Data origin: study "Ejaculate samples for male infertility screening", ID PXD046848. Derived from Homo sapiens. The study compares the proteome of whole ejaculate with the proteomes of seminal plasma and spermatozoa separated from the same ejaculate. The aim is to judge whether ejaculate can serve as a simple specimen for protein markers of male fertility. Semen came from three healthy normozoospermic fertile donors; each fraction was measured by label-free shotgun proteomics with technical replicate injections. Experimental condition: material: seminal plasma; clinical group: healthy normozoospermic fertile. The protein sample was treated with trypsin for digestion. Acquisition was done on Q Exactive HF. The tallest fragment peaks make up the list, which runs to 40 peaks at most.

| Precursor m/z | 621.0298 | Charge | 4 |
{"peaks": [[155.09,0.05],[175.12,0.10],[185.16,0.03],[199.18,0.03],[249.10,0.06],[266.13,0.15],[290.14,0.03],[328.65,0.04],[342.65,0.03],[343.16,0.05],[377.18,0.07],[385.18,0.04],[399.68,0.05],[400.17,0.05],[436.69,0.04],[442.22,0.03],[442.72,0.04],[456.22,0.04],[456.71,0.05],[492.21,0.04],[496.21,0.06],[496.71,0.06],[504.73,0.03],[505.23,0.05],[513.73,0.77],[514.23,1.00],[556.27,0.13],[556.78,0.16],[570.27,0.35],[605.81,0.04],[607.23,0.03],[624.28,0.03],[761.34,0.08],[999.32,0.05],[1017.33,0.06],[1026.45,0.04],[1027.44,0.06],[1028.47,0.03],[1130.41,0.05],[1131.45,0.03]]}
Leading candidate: HQHGSHGGLDIVIIEQEDDSDR + an aluminium ion in place of three protons (+23.958 Da) (site open) (90%)
From protein: Semenogelin-1 (SEMG1, P04279); Residues: 426-447; Organism: Homo sapiens; Observed mass: 2480.090 Da
Fragment annotation: 175.12 [y1], 249.10 [b2-NH3], 266.13 [b2], 290.14 [y2], 342.65 [b6++], 377.18 [y3], 385.18 [b3-H2O], 399.68 [b8++], 456.22 [b9++], 492.21 [y4], 504.73 [b10-H2O++], 513.73 [b10++], 570.27 [b11++], 607.23 [y5], 999.32 [y8-H2O], 1017.33 [y8], 1026.45 [b10], 1130.41 [y9]